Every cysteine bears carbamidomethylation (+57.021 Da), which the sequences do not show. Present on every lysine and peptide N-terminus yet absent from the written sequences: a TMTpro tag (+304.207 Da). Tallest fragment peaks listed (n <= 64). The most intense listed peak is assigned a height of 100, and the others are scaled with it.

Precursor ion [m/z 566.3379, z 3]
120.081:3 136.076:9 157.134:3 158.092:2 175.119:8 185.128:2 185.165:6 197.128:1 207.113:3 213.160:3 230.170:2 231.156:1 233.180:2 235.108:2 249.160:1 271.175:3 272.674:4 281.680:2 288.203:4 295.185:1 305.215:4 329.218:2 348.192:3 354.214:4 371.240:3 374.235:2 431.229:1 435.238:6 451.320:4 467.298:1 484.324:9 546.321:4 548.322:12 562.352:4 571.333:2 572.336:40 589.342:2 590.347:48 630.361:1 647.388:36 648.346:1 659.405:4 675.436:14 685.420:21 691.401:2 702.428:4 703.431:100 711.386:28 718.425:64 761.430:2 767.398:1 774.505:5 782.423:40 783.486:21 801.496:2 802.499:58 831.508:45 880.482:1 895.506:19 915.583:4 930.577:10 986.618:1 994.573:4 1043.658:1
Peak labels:
703.431: b4
718.425: y6-CH4SO
802.499: b5
590.347: b3
831.508: y7-CH4SO
782.423: y6
572.336: b3-H2O
647.388: y5-CH4SO
711.386: y5
685.420: b4-H2O
895.506: y7
675.436: a4
548.322: y4
930.577: y8-CH4SO
484.324: y4-CH4SO
136.076: imm Y
175.119: y1
435.238: y3
185.165: int LV-CO
774.505: a5
994.573: y8
915.583: b6
562.352: a3
288.203: y2
305.215: tag ion
157.134: int IA-CO
371.240: y3-CH4SO
207.113: int AY-CO
348.192: int IAY
213.160: int LV
271.175: y2-NH3
185.128: int IA
235.108: int AY
158.092: y1-NH3
986.618: b7
1043.658: y9-CH4SO
Peptide matches:
1. SPTLVIAYLM(ox)LR 99%
Modified residues: oxidation on M10
Molecular formula: C72[13C]7H134N16[15N]2O20S
Error: +0.0 ppm
Backbone bonds with an ion: 9 of 11
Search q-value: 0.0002
Precursor neutral mass: 1695.992 Da

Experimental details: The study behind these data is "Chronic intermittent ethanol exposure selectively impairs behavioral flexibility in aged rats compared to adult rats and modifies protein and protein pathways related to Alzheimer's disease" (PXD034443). The sample was prepared from Rattus norvegicus. The digesting enzyme was trypsin. These spectra were measured on Q Exactive HF.